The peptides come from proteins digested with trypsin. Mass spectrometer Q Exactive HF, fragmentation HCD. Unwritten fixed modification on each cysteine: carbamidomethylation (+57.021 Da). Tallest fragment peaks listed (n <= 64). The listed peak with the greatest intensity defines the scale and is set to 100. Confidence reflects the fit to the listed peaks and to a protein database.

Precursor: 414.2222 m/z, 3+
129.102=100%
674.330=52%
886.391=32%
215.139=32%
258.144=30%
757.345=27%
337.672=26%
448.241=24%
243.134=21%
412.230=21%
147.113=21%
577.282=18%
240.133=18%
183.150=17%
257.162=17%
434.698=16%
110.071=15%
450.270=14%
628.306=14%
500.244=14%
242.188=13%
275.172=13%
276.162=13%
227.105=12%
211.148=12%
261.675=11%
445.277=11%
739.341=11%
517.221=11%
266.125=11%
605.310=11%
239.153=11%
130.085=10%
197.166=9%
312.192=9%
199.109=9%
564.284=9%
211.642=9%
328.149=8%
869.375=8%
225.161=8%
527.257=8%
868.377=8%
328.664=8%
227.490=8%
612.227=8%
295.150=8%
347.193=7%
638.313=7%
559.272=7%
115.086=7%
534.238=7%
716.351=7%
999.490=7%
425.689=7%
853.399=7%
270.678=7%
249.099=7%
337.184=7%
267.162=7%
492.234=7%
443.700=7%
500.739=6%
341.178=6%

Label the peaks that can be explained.
  147.113 y1 +K
  275.172 y2 +Q
  412.230 y3 +H
  527.257 y4 +D
  628.306 y5 +T
  757.345 y6 +E
  886.391 y7 +E
  443.700 y7²⁺
  500.244 y8²⁺ +L
  564.284 y9²⁺ +K
  242.188 b2 +LK
  129.102 y1-H2O
  130.085 y1-NH3
  257.162 y2-H2O
  258.144 y2-NH3
  739.341 y6-H2O
  868.377 y7-H2O
  869.375 y7-NH3
  434.698 y7-H2O²⁺
  225.161 b2-NH3
  110.071 Imm-H

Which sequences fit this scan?
LKLEETDHQK
Probability: 0.99